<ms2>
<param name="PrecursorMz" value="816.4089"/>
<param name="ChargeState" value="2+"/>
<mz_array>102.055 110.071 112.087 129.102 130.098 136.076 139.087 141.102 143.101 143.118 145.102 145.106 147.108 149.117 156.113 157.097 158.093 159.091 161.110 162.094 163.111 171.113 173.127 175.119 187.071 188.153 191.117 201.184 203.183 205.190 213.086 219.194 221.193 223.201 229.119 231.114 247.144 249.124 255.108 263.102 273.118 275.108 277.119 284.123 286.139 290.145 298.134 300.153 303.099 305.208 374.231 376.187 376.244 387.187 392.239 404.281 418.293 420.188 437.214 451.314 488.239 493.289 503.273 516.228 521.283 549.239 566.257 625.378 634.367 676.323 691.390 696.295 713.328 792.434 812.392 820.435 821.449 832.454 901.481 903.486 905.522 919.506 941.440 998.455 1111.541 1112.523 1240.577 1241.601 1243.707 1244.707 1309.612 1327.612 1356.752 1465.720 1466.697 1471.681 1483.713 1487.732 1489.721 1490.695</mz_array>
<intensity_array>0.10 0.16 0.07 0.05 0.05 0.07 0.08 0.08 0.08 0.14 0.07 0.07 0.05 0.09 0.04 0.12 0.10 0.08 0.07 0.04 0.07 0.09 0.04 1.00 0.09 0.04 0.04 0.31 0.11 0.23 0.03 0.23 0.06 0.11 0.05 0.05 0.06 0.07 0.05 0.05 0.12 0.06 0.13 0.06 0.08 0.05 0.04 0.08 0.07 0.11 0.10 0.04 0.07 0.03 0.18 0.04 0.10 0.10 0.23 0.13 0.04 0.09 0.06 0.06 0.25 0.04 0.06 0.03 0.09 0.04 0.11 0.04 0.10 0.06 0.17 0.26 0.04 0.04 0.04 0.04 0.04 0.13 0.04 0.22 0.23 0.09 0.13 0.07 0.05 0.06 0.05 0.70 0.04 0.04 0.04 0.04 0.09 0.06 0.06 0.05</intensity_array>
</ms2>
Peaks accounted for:
| m/z | ion |
|---|---|
| 102.06 | Imm-E |
| 112.09 | Imm-R-NH3 |
| 158.09 | y_1-NH3 |
| 175.12 | y_1 |
| 273.12 | y_2-NH3 |
| 286.14 | internal-GEV |
| 290.15 | y_2 |
| 300.15 | internal-Q[+0.9840]LG |
| 376.19 | internal-EVF |
| 392.24 | b_1 |
| 420.19 | y_3-NH3 |
| 437.21 | y_3 |
| 493.29 | a_2 |
| 503.27 | b_2-H2O |
| 521.28 | b_2 |
| 566.26 | y_4 |
| 634.37 | b_3 |
| 691.39 | b_4 |
| 696.30 | y_5-NH3 |
| 713.33 | y_5 |
| 792.43 | a_5 |
| 812.39 | y_6 |
| 820.44 | b_5 |
| 901.48 | b_6-H2O |
| 919.51 | b_6 |
| 941.44 | y_7 |
| 998.46 | y_8 |
| 1111.54 | y_9 |
| 1240.58 | y_10 |
Assignment: [+304.2054]-SQ[+0.9840]LGEVFEFDR (high, 99%)

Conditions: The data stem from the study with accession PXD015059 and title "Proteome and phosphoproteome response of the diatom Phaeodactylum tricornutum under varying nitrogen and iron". The origin of the sample is Phaeodactylum tricornutum. The sample: material: cells. The digestion used trypsin. Data were collected on LTQ Orbitrap Velos.